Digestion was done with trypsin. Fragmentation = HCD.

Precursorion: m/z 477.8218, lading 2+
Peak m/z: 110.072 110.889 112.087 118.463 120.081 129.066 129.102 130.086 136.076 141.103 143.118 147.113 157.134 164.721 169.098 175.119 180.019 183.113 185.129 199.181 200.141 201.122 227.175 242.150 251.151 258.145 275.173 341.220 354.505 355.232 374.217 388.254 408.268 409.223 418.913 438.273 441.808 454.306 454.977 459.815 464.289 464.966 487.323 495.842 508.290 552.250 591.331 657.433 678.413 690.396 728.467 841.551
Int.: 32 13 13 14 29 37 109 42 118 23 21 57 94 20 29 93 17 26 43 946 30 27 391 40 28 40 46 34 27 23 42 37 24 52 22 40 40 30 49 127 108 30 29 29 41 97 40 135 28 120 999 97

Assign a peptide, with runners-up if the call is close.
IIAGLVLQK, probability 0.99

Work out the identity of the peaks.
y1+ at 147.113, y2+ at 275.173, y3+ at 388.254, y4+ at 487.323, y6+ at 657.433, y7+ at 728.467, y8+ at 841.551, b2+ at 227.175, b4+ at 355.232, y1-H2O+ at 129.102, y1-NH3+ at 130.086, y2-NH3+ at 258.145, a2+ at 199.181, internal AG at 129.066, internal IA-CO at 157.134, internal IA at 185.129, internal LQ at 242.150, internal VLQ at 341.220, internal LVLQ at 454.306

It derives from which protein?
BBSome complex assembly protein BBS10 (BBS10, Q8TAM1), residues 235 to 243.

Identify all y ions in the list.
y1, y2, y3, y4, y6, y7 and y8.

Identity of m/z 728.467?
The identity of the m/z 728.467 peak is y7+: the last 7 residues (AGLVLQK), charge 1+.

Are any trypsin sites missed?
No site was missed.